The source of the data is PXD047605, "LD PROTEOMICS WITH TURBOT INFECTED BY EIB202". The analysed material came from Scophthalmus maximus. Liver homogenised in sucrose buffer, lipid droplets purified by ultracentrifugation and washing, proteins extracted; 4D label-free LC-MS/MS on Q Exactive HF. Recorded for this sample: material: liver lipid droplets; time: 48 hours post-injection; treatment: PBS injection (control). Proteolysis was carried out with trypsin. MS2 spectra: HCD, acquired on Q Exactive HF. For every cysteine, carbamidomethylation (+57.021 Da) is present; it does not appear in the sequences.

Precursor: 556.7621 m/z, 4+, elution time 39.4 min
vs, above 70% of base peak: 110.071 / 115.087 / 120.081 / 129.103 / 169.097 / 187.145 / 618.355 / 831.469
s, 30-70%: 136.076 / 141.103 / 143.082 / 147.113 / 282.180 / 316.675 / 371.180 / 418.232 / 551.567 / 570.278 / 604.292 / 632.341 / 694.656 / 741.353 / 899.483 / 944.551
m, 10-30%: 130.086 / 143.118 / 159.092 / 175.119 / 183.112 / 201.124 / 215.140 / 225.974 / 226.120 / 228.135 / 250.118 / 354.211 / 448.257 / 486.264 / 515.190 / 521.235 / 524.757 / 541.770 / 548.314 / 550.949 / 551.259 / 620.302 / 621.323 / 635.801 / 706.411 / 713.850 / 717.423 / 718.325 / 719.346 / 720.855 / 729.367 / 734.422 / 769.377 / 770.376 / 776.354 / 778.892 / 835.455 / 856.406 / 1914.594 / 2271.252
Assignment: AADM(ox)EHLGIMGPMIHADVGDK
Posterior probability: 0.98
Other possibilities: -
Mods: oxidation on M4
Formula: C93H150N26O31S3
Precursor mass error: +3.2 ppm
Backbone bonds with an ion: 10 of 20
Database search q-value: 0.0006
Observed mass: 2223.019 Da
Order not shown by the fragments: D3-L7, G8-I9, P12-I14, A16-D17, V18-D20
Assigned peaks: 115.09 a2 | 110.07 immonium H | 129.10 y1-H2O | 147.11 y1 | 741.35 y7 | 570.28 y11^2+ | 143.08 b2 | 694.66 y19^3+ | 418.23 y4 | 371.18 y7^2+ | 604.29 y6 | 635.80 y12^2+ | 718.33 y20^3+ | 720.86 y14^2+ | 541.77 y10^2+ | 130.09 y1-NH3